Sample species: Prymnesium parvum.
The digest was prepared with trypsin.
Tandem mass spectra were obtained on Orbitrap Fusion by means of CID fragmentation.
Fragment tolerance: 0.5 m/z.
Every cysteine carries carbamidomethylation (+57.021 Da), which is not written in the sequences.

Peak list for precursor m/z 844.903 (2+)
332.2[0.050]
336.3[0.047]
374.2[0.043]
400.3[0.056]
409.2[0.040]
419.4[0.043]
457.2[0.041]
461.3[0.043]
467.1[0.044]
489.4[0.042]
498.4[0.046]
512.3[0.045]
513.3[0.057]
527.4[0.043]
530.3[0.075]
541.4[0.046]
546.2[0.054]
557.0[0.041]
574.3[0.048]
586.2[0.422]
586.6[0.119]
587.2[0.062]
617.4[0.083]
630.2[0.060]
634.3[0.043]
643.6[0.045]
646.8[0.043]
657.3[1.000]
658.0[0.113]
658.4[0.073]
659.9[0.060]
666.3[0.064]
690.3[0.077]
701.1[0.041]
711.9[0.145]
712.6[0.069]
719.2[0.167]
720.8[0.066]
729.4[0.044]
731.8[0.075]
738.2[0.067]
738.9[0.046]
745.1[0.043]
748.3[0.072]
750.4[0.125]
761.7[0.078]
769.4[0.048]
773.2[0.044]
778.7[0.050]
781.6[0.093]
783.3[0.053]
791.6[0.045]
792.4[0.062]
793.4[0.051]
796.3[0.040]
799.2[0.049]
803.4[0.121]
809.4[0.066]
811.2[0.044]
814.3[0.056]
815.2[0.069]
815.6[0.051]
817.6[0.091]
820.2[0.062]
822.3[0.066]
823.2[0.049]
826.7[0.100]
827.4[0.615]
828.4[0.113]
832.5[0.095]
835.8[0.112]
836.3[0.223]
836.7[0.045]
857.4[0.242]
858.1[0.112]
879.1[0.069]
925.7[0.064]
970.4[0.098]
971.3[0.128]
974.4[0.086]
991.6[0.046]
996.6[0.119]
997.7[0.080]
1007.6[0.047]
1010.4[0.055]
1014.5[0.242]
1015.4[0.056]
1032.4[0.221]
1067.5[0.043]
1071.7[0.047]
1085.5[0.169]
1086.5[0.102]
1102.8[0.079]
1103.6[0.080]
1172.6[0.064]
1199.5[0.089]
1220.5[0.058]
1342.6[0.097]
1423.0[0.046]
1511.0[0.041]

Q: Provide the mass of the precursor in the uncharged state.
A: Result 1687.791 Da; calc: (m/z − 1.00728) × 2.

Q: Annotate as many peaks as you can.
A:
| m/z | ion |
|---|---|
| 586.2 | y6 |
| 657.3 | y7 +A |
| 857.4 | y9 +TV |
| 970.4 | y10 +L |
| 719.2 | b7 |
| 1032.4 | b10 +LTV |
| 1103.6 | b11 +A |
| 1342.6 | b14 +PAA |
| 814.3 | b8-H2O |
| 1014.5 | b10-H2O |
| 1085.5 | b11-H2O |
| 835.8 | precursor-H2O^2 |
| 1086.5 | b11-H2O M+1 |

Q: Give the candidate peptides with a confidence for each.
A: SSDEAQTLTVAPAADGR (very high)

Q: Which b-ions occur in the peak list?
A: b7, b10, b11 and b14.

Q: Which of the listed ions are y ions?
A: y6, y7, y9 and y10.

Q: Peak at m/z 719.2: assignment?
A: The signal at m/z 719.2 corresponds to b7, namely the first 7 residues (SSDEAQT), charge 1+.